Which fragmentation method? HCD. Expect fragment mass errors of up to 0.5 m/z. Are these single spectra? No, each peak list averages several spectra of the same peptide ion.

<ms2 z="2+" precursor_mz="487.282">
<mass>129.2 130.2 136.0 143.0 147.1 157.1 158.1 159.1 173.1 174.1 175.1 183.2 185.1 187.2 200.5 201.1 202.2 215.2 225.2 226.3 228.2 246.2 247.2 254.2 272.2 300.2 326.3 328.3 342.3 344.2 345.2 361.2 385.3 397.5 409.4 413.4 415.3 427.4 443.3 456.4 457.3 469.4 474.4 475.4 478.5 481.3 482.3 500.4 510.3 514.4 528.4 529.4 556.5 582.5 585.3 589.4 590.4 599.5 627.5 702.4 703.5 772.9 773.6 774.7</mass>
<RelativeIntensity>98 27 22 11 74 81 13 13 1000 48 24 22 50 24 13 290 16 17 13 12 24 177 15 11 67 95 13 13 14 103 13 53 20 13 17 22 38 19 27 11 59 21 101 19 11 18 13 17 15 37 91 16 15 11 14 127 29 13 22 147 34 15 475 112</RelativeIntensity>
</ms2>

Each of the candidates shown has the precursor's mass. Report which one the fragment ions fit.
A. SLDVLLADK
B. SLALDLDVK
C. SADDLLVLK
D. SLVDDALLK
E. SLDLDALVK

SLALDLDVK, labeled B. Matched b and y fragment ions: 6 for A, 12 for B, 4 for C, 6 for D and 6 for E.

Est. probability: 0.99
Fragment assignments: y1-H2O at 129.2 | y1 at 147.1 | a2 at 173.1 | b2-H2O at 183.2 | b2 at 201.1 | y2-H2O at 228.2 | y2 at 246.2 | b3 at 272.2 | y3-NH3 at 344.2 | y3 at 361.2 | b4 at 385.3 | y4-NH3 at 457.3 | y4 at 474.4 | y4 isotope at 475.4 | y5 at 589.4 | y5 isotope at 590.4 | y6 at 702.4 | y6 isotope at 703.5 | y7 at 773.6 | y7 isotope at 774.7